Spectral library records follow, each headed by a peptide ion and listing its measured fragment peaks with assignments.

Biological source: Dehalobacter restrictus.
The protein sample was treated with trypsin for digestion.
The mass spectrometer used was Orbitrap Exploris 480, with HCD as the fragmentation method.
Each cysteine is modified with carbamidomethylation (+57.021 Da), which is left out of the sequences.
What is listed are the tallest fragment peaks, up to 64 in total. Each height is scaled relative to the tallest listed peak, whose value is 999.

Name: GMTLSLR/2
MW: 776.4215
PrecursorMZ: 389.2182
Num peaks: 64
110.071 80
113.071 789
116.070 30
118.086 46
119.049 56
120.081 396
129.102 287
130.086 111
136.076 999
143.118 32
147.044 43
147.113 207
158.092 62 y1-NH3
161.074 333 a2
169.134 48
173.128 244
175.119 313 y1
183.149 40
185.165 73
187.144 188
189.069 124 b2
197.129 43
199.181 51
201.123 106
215.139 83
218.150 194
219.134 30
221.129 96
229.118 40
231.113 36
234.145 52
249.124 108
271.177 43 y2-NH3
272.107 40 b3-H2O
283.144 168
286.181 29 y5-H2O^2
288.203 70 y2
290.117 41 b3
302.085 33
319.111 98
320.160 30
345.225 34
348.202 36
351.701 48 y6-H2O^2
357.196 76
358.208 66 y3-NH3
365.218 113
375.235 445 y3
378.181 59
380.213 32 parent-H2O^2
439.231 35
442.277 107
466.266 174
488.319 341 y4
528.314 30
545.341 50
552.316 72
571.356 51 y5-H2O
575.341 62
589.366 774 y5
595.323 41
599.351 134
613.334 143
712.375 43
Assignment confidence: confident

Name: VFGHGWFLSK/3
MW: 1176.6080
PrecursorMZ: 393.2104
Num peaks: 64
110.071 759 immonium H
120.081 999 immonium F
129.102 581 y1-H2O
130.065 42
130.086 400 y1-NH3
138.066 37
147.113 525 y1
159.092 58 immonium W
167.093 188 int GH-CO
177.102 46
178.061 117
195.088 426 int GH
198.124 45
199.108 44
216.135 186 y2-H2O
217.119 34 y2-NH3
219.150 196 a2
233.165 34
234.145 742 y2
244.108 162 int GW
252.109 82 int GHG
280.105 46
298.166 35
314.162 42
324.146 114
334.155 41 int WF
342.156 242 int FGH
346.154 38
347.229 244 y3
352.669 110
381.167 87 int HGW
391.177 289 int GWF
399.178 132 int FGHG
410.192 45
428.727 52 y7-H2O^2
437.732 686 y7^2
438.191 41 int GHGW
448.724 297
466.242 335 y8^2
494.297 218 y4
504.259 33 int GWFL
522.220 37
528.235 134 int HGWF
530.772 58 y9-H2O^2
539.776 240 y9^2
550.220 58
557.262 136
585.257 290
591.292 36
613.324 43
641.319 80
670.345 42
680.379 100 y5
698.339 80
704.328 113
714.313 63
728.351 43
732.325 331
737.397 664 y6
817.414 59
827.399 49
845.409 125
874.457 59 y7
931.482 60 y8
Assignment confidence: confident

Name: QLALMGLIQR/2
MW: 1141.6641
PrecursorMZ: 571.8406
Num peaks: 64
110.071 52
120.081 190
129.066 57
129.102 68
130.086 36
136.076 96
141.066 36
141.102 142
147.113 69
157.133 79 int LA-CO
169.097 292
169.134 89
175.119 208 y1
185.128 58 int LA
196.144 321
197.129 252
199.108 27
199.181 60
201.123 41
207.113 32
214.155 423 a2
217.137 33
224.139 191 b2-H2O
225.124 66 b2-NH3
227.103 33
234.145 34
242.150 224 b2
249.160 54
268.166 39
282.181 155
286.153 81 y2-NH3
295.177 156 b3-H2O
296.161 118 b3-NH3
298.140 42
302.153 33 int LMG
303.178 63 y2
313.187 201 b3
348.187 29
380.266 34
381.249 100
399.235 42 y3-NH3
408.260 89 b4-H2O
409.243 92 b4-NH3
416.262 106 y3
486.275 36
529.346 65 y4
545.272 43
562.834 261 parent-H2O^2
586.367 840 y5
589.269 60
597.305 30 b6-NH3
633.319 71
717.407 821 y6
732.276 30
749.299 325
752.395 27
830.491 416 y7
848.366 42
862.383 216
865.484 31
901.528 999 y8
975.467 196
1014.611 83 y9
1046.502 116
Assignment confidence: confident

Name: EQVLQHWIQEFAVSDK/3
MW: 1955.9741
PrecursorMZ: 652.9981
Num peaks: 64
110.071 451 immonium H
120.081 970 immonium F
129.066 725
129.102 498 y1-H2O
130.065 206
136.076 211
143.118 201
147.113 484 y1
157.133 392
159.091 270 immonium W
173.128 682
175.119 389
185.128 606
199.181 274
201.123 453
212.103 653
215.139 287
240.098 999 b2-H2O
243.134 363
249.099 203
249.124 289
258.109 499 b2
262.140 243 y2
277.119 229
298.213 518
311.172 292
312.155 269
339.166 578 b3-H2O
349.172 798 y3
369.199 425
379.209 238 int LQH
411.297 212
422.240 210
448.240 389 y4
468.268 223
515.262 331
516.314 296
519.279 417 y5
539.305 616
565.287 218 int LQHW
615.382 221
666.345 433 y6
680.337 343 y11^2
686.419 387
717.368 234 b6-H2O
757.456 350
767.415 435
783.332 766
795.388 406 y7
850.444 203 y14^2
868.963 243
896.419 840
897.462 304
903.448 212 b7-H2O
906.416 249 y8-NH3
923.446 414 y8
958.448 364
1009.501 758
1025.500 462
1036.531 423 y9
1057.517 250
1122.585 202
1220.582 332
1222.609 368 y10
Assignment confidence: confident